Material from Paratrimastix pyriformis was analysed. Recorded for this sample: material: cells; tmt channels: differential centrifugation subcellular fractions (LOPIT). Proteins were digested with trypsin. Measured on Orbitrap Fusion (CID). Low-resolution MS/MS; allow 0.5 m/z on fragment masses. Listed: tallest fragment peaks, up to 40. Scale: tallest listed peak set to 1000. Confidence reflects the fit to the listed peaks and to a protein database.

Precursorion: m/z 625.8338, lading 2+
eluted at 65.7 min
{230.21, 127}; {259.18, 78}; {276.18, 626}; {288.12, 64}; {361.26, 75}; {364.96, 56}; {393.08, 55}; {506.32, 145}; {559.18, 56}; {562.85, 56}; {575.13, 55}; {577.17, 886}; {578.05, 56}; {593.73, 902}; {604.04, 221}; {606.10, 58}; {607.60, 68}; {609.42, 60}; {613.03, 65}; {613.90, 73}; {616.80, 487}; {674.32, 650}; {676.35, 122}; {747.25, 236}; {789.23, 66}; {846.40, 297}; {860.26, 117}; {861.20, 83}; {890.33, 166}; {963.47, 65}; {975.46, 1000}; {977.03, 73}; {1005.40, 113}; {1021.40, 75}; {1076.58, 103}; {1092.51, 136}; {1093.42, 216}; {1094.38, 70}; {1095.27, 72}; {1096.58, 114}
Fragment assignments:
* 259.18 = y2-NH3
* 276.18 = y2
* 288.12 = y5++
* 361.26 = b1
* 559.18 = b3-H2O
* 575.13 = y5
* 577.17 = b3
* 578.05 = b3 isotope
* 616.80 = precursor-H2O++
* 674.32 = y6
* 676.35 = b4
* 747.25 = b5
* 789.23 = y7
* 846.40 = b6
* 890.33 = y8
* 975.46 = b7
* 1076.58 = b8
Best match: (+229.16)-MTDVAVETR (99%)
Chemical formula: C49[13C]4H92N13[15N]O18S
Theoretical neutral mass: 1249.6539 Da
Precursor mass error: -0.7 ppm
Matched intensity: 62%
Cleavages seen: 8 of 8
Protein: TmcB/TmcC TPR repeats domain-containing protein (PAPYR_1365, A0ABQ8UZF1)
Taxon: Paratrimastix pyriformis
Order taken from the database: none